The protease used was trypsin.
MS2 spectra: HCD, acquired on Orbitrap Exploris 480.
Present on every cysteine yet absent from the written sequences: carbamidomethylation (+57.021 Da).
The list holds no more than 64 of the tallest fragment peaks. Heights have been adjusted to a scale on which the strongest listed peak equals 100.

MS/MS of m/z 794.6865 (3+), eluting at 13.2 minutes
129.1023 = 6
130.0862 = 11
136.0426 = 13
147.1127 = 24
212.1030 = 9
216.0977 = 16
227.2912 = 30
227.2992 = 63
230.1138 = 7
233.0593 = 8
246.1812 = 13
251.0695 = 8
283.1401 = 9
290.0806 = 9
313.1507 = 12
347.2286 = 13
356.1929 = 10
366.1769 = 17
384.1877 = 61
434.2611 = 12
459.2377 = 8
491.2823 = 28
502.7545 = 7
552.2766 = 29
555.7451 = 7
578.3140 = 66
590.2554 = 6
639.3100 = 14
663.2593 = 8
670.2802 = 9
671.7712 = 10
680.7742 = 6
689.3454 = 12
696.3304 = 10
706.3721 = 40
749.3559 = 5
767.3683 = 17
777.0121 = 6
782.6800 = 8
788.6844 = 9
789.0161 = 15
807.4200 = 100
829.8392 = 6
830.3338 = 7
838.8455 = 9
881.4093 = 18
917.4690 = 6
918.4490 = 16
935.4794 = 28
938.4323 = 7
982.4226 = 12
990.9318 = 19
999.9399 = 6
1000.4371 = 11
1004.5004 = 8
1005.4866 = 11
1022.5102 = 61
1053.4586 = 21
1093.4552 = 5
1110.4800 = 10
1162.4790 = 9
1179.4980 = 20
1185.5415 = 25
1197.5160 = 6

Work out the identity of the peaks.
147.1127 y_1; 246.1812 y_2; 347.2286 y_3; 434.2611 y_4; 491.2823 y_5; 578.3140 y_6; 706.3721 y_7; 807.4200 y_8; 935.4794 y_9; 1022.5102 y_10; 1185.5415 y_11; 999.9399 y_21(2+); 283.1401 b_3; 384.1877 b_4; 552.2766 b_6; 639.3100 b_7; 696.3304 b_8; 767.3683 b_9; 881.4093 b_10; 938.4323 b_11; 1053.4586 b_12; 1110.4800 b_13; 1197.5160 b_14; 129.1023 y_1-H2O; 130.0862 y_1-NH3; 689.3454 y_7-NH3; 917.4690 y_9-H2O; 918.4490 y_9-NH3; 459.2377 y_9-H2O(2+); 1004.5004 y_10-H2O; 1005.4866 y_10-NH3; 502.7545 y_10-H2O(2+); 990.9318 y_21-H2O(2+); 366.1769 b_4-H2O; 749.3559 b_9-H2O; 1093.4552 b_13-NH3; 1179.4980 b_14-H2O; 356.1929 a_4; 788.6844 precursor-H2O(3+); 789.0161 precursor-NH3(3+); 212.1030 internal PN; 216.0977 internal NT; 230.1138 internal QT; 233.0593 internal SM(+31.99)-H2O; 251.0695 internal SM(+31.99); 313.1507 internal PNT; 1000.4371 y_21(2+)+i

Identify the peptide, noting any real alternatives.
APNTPASGANGDGSM(+31.99)SQTQSGSTVK (prob. 0.90)